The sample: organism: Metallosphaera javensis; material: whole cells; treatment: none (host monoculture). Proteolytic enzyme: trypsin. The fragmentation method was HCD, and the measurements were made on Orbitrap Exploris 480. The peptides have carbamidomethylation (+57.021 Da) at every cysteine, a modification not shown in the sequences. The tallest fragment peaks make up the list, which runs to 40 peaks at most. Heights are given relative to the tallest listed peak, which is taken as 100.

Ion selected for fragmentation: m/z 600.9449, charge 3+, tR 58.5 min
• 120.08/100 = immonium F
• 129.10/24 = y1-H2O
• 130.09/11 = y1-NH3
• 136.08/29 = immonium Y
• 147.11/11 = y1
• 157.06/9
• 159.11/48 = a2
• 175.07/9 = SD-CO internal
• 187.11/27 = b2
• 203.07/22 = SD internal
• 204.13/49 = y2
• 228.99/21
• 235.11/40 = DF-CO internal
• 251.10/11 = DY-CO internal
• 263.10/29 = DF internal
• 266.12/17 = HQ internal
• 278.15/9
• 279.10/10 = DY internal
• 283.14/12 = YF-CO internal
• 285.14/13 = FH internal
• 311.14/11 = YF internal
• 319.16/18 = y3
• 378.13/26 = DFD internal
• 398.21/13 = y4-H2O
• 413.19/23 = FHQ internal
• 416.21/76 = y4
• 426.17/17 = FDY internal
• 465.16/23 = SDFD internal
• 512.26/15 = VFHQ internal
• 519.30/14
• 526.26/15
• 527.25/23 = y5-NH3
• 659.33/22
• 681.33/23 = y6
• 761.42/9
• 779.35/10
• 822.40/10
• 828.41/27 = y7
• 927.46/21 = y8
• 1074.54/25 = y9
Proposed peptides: {"VSDFDYFVFHQPN[Deamidated]GK": "99%"}
Chemical formula: C85H113N19O25
Calculated monoisotopic mass: 1799.8155 Da
Share of listed intensity explained: 87%
Bond coverage: 9 of 14
Observed mass: 1799.813 Da
Stretches of unproven order: V1-S2, D3-Y6, H10-Q11